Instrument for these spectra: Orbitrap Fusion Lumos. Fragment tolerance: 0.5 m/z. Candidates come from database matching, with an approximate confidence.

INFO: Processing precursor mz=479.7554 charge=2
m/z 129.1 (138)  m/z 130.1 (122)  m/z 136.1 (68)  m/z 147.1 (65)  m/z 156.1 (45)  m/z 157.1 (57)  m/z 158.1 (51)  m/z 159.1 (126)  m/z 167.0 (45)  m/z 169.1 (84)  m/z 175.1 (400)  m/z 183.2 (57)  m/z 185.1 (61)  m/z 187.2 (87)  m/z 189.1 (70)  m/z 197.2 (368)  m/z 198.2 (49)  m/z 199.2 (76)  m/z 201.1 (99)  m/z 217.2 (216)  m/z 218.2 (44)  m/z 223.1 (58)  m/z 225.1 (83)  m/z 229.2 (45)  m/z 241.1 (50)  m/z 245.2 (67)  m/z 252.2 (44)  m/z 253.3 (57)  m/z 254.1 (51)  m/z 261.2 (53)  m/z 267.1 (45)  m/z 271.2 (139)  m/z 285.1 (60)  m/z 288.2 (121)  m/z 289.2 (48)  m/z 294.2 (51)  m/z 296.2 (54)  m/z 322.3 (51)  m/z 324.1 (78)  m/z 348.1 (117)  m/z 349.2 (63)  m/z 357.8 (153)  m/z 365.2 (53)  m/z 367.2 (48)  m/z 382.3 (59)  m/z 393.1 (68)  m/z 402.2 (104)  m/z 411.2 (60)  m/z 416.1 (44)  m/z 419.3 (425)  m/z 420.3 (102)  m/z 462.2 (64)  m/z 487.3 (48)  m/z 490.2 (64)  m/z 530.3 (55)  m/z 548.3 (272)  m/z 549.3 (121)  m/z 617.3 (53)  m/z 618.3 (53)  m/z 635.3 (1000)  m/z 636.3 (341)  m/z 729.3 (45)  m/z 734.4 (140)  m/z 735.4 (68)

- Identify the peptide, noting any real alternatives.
  1) [-17.0265]-QIVSEMLR (prob. 99%)

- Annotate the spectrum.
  [(157.1, "y1-H2O"), (175.1, "y1"), (197.2, "a2"), (225.1, "b2"), (271.2, "y2-NH3"), (288.2, "y2"), (296.2, "a3"), (324.1, "b3"), (393.1, "b4-H2O"), (402.2, "y3-NH3"), (411.2, "b4"), (419.3, "y3"), (420.3, "y3 iso1"), (530.3, "y4-H2O"), (548.3, "y4"), (549.3, "y4 iso1"), (617.3, "y5-H2O"), (618.3, "y5-NH3"), (635.3, "y5"), (636.3, "y5 iso1"), (734.4, "y6"), (735.4, "y6 iso1")]

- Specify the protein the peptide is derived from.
  AP-2 complex subunit alpha-1 (Ap2a1, P17426), residues 404 to 411.

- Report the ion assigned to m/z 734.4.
  The ion y6 accounts for m/z 734.4: the last 6 residues (VSEMLR), charge 1+.